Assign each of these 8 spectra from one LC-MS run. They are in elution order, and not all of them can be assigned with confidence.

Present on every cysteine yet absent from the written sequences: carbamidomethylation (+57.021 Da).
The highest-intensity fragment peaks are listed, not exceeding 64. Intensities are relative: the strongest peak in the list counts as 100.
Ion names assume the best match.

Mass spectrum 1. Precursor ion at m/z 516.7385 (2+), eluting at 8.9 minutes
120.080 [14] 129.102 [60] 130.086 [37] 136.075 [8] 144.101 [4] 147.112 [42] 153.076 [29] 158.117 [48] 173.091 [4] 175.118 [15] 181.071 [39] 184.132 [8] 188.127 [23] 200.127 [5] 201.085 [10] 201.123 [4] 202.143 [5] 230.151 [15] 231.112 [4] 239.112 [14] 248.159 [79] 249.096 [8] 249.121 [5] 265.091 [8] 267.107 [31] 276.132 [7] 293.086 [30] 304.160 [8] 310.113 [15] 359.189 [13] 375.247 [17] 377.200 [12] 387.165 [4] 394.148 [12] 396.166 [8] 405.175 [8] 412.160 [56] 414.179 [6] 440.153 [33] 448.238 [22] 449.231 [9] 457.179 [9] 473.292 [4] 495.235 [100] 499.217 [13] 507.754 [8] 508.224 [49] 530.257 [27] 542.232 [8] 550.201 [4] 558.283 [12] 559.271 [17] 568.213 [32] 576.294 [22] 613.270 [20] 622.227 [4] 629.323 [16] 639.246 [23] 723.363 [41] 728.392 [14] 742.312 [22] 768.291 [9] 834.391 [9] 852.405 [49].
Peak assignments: 120.080 imm F, 129.102 y1-H2O, 130.086 y1-NH3, 147.112 y1, 153.076 a1, 173.091 internal-AE-CO, 181.071 b1, 201.085 internal-AE, 230.151 y2-H2O, 248.159 y2, 276.132 internal-FQ, 310.113 b2, 359.189 y3-H2O, 377.200 y3, 387.165 internal-EFQ-H2O, 405.175 internal-EFQ, 448.238 y4, 457.179 b3, 508.224 p-NH3^2, 558.283 y5-H2O, 559.271 y5-NH3, 568.213 b4-NH3, 576.294 y5, 639.246 b5-NH3, 723.363 y6, 768.291 b6-NH3, 834.391 y7-H2O, 852.405 y7
What it could be: {"(carb)-HEFQAETK": "secure, 99%"}

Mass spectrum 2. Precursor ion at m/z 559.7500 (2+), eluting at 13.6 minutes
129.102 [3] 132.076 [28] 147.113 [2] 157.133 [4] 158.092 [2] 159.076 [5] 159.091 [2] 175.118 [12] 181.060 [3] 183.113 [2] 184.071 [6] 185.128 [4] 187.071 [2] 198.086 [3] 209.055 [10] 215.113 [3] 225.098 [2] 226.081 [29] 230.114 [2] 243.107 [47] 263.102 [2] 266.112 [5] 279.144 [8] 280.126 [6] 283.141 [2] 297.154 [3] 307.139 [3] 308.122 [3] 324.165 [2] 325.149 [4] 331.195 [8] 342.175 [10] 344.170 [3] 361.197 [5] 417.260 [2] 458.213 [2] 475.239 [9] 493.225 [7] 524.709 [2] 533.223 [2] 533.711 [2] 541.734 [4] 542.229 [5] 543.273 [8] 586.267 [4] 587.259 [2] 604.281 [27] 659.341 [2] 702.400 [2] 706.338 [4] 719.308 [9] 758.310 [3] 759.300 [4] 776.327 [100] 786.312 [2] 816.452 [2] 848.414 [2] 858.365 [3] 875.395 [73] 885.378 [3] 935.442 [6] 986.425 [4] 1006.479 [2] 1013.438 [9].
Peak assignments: 158.092 y1-NH3, 159.091 imm W, 175.118 y1, 215.113 a2, 225.098 b2-H2O, 226.081 b2-NH3, 243.107 b2, 324.165 b3-H2O, 325.149 b3-NH3, 342.175 b3, 344.170 y2-NH3, 361.197 y2, 458.213 y3-NH3, 475.239 y3, 493.225 y8-H2O^2, 586.267 y4-H2O, 587.259 y4-NH3, 604.281 y4, 719.308 y5, 758.310 y6-H2O, 759.300 y6-NH3, 776.327 y6, 858.365 y7-NH3, 875.395 y7, 986.425 y8-NH3
What it could be: {"NQVGDENWR picked at isotope +1": "probable, 90%"}

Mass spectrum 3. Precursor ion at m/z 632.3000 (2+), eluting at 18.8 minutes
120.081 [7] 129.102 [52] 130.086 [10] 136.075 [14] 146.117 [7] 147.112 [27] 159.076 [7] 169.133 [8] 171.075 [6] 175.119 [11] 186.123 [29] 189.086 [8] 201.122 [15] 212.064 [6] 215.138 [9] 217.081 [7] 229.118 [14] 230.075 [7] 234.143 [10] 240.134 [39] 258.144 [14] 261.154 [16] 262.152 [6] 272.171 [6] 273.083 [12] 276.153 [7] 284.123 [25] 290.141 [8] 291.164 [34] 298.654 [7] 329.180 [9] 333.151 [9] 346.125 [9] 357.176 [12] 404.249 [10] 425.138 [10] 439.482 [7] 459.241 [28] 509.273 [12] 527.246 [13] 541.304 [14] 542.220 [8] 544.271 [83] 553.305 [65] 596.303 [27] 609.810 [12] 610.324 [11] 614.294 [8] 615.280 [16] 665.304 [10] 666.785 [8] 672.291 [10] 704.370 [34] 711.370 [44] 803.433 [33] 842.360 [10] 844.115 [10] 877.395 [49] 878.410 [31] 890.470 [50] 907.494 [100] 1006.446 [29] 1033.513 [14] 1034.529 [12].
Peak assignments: 129.102 y1-H2O, 130.086 y1-NH3, 136.075 imm Y, 147.112 y1, 186.123 y2-H2O, 240.134 internal-ISG-H2O, 258.144 internal-ISG, 262.152 y5-H2O^2, 273.083 b2, 291.164 y3, 404.249 y4, 541.304 y5, 542.220 b5-H2O, 544.271 y10-H2O^2, 704.370 y6, 803.433 y7, 890.470 y8
What it could be: {"(carb)-DNTSVYHISGK": "secure, 99%"}

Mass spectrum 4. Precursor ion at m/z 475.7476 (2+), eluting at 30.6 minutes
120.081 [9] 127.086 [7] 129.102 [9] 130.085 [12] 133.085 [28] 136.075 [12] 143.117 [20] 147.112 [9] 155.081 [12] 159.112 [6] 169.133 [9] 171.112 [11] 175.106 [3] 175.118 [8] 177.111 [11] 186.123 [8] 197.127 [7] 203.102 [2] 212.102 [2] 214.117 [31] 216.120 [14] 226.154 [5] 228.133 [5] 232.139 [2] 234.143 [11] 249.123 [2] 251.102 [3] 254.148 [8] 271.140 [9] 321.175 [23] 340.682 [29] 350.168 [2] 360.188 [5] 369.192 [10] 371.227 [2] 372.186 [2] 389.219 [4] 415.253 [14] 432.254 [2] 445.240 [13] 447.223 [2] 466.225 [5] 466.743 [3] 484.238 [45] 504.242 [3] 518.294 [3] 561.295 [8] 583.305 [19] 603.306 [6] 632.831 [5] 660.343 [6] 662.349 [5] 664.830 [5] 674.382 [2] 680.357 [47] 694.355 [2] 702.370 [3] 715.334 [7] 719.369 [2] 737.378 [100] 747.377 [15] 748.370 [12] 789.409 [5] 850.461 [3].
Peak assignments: 127.086 internal-GP-CO, 129.102 y1-H2O, 130.085 y1-NH3, 136.075 imm Y, 143.117 internal-IG-CO, 147.112 y1, 155.081 internal-GP, 169.133 internal-PV-CO, 171.112 internal-IG, 186.123 a2, 197.127 internal-PV, 214.117 b2, 234.143 y2, 251.102 internal-YS, 254.148 internal-GPV, 271.140 b3, 321.175 y3, 340.682 y6^2, 350.168 internal-VYS, 360.188 y7-H2O^2, 369.192 y7^2, 447.223 internal-PVYS, 466.225 y4-H2O, 466.743 p-H2O^2, 484.238 y4, 583.305 y5, 662.349 y6-H2O, 680.357 y6, 719.369 y7-H2O, 737.378 y7, 850.461 y8
What it could be: {"(carb)-GIGPVYSSK": "secure, 99%"}

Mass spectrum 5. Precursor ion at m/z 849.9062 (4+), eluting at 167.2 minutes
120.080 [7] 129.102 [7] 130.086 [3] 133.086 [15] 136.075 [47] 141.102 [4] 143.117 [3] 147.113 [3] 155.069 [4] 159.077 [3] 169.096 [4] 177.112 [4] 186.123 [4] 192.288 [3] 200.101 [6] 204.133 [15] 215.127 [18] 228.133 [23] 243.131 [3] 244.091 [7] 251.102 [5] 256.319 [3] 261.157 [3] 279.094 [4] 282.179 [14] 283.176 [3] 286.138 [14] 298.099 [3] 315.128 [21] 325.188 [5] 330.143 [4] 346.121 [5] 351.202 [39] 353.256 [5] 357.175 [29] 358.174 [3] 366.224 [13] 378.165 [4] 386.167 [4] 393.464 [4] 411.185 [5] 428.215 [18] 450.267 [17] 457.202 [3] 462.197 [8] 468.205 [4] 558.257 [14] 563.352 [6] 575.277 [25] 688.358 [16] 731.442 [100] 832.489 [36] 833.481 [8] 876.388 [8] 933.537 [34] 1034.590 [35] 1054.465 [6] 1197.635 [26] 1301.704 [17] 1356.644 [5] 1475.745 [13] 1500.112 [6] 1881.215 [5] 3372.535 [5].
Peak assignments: 120.080 imm F, 129.102 y1-H2O, 130.086 y1-NH3, 136.075 imm Y, 141.102 internal-PA-CO, 147.113 y1, 169.096 internal-PA, 186.123 y2-H2O, 200.101 internal-AQ, 204.133 y2, 228.133 b2, 243.131 internal-IE, 244.091 internal-NE, 251.102 internal-DY-CO, 261.157 internal-FI, 279.094 internal-DY, 282.179 y5^2, 286.138 internal-AVD, 315.128 internal-NEA, 346.121 internal-TED, 351.202 y3, 357.175 b3, 366.224 y7^2, 378.165 internal-VDY, 386.167 internal-DAQA, 411.185 b4-NH3, 428.215 b4, 450.267 y4, 462.197 internal-NEAF, 558.257 b5-NH3, 563.352 y5, 575.277 b5, 688.358 b6, 731.442 y7, 832.489 y8, 933.537 y9, 1034.590 y10, 1197.635 y11, 1475.745 y13
What it could be: {"INEAFIEM(ox)ATTEDAQAAVDYYTTTPALVFGK": "secure, 99%"}

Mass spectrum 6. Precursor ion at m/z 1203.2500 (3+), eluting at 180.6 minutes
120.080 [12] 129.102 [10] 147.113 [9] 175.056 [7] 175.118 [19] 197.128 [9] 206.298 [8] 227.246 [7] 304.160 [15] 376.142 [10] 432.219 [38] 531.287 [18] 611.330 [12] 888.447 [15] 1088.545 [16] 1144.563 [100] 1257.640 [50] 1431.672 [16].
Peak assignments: 120.080 imm F, 175.118 y1, 304.160 y2, 432.219 y3, 531.287 y4, 888.447 y7, 1144.563 y10, 1257.640 y11
What it could be: {"(carb)-ASGATILSTLANLEGEETFEAAMLGQAEEVVQER": "uncertain, 60%"}

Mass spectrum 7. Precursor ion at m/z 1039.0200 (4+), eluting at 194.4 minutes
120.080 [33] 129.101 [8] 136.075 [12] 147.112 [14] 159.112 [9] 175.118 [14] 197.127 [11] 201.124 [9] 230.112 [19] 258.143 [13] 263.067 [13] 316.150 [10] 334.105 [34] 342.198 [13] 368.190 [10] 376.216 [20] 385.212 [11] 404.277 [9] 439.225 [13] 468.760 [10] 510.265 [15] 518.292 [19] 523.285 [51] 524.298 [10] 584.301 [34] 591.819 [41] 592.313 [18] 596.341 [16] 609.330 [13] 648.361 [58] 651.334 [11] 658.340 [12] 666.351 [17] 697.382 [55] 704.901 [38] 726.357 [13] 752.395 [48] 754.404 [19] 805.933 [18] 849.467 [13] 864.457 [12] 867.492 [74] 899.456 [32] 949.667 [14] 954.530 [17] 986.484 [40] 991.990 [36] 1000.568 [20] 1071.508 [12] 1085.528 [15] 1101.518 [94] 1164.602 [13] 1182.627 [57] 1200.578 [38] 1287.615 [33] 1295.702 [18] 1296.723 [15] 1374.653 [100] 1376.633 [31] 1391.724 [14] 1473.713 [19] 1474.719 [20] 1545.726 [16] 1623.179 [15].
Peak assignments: 120.080 imm F, 129.101 y1-H2O, 147.112 y1, 197.127 internal-PV, 201.124 internal-IS, 230.112 internal-QT, 258.143 a3, 316.150 internal-SVE, 334.105 internal-DSM, 342.198 internal-VEL, 368.190 y6-NH3^2, 376.216 y3, 385.212 b4, 439.225 internal-PVGNA, 510.265 internal-PVGNAA, 523.285 y4, 584.301 b6, 596.341 internal-PSVAQI, 651.334 y5, 697.382 b7, 752.395 y6, 754.404 b8, 849.467 b9-H2O, 867.492 b9, 899.456 y7, 954.530 b10, 986.484 y8, 991.990 y19^2, 1101.518 y9, 1164.602 b12-H2O, 1182.627 b12, 1200.578 y10, 1287.615 y11, 1295.702 b13, 1374.653 y12, 1473.713 y13, 1474.719 y13 isotope
What it could be: {"TPSVAQIGISVELLDSMAQQTPVGNAAVSSVDSFTQFTQK picked at isotope +1": "favoured, 65%", "TPSVAQIGISVELLDSMAQ(deam)QTPVGNAAVSSVDSFTQFTQK": "outside chance, 10%", "TPSVAQIGISVELLDSMAQQ(deam)TPVGNAAVSSVDSFTQFTQK": "outside chance, 10%"}

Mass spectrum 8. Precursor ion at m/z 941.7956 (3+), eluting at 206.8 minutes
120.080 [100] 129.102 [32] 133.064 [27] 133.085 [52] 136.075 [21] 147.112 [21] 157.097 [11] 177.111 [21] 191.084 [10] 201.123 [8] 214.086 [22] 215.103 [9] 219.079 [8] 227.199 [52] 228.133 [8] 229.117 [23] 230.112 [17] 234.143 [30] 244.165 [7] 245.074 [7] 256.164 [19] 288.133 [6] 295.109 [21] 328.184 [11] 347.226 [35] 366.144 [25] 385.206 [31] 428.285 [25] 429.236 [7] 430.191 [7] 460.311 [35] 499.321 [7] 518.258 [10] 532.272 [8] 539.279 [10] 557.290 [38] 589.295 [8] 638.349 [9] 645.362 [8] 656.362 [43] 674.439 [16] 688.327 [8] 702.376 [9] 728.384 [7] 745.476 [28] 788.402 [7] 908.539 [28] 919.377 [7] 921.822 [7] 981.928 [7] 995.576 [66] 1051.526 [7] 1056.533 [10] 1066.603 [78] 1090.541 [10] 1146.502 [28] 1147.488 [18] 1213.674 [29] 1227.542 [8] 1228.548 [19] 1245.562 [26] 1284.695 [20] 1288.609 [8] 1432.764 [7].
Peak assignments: 120.080 imm F, 129.102 y1-H2O, 136.075 imm Y, 147.112 y1, 191.084 internal-M(ox)A-CO, 201.123 internal-LS, 215.103 b2, 219.079 internal-M(ox)A, 228.133 internal-QV, 229.117 internal-DL, 230.112 internal-TQ, 234.143 y2, 245.074 internal-DE, 295.109 internal-FM(ox), 328.184 b3, 347.226 y3, 366.144 internal-FM(ox)A, 429.236 b4, 460.311 y4, 539.279 b5-H2O, 557.290 b5, 638.349 b6-H2O, 656.362 b6, 674.439 y6, 745.476 y7, 908.539 y8, 995.576 y9, 1066.603 y10, 1146.502 b10, 1213.674 y11, 1227.542 b11-H2O, 1228.548 b11-NH3, 1245.562 b11, 1284.695 y12
What it could be: {"VDLTQVMDDEVFM(ox)AFASYATIILSK": "secure, 99%"}

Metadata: The sample was prepared from Homo sapiens. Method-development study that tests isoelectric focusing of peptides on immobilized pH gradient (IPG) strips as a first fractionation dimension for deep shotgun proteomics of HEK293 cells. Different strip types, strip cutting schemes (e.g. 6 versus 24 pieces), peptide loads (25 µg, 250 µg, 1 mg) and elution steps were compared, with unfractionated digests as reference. Sample details: run type: fraction series; strain: HEK293; material: cells; dose: 1 mg peptide; fraction: 02. The protein sample was treated with trypsin for digestion. Fragmentation: HCD.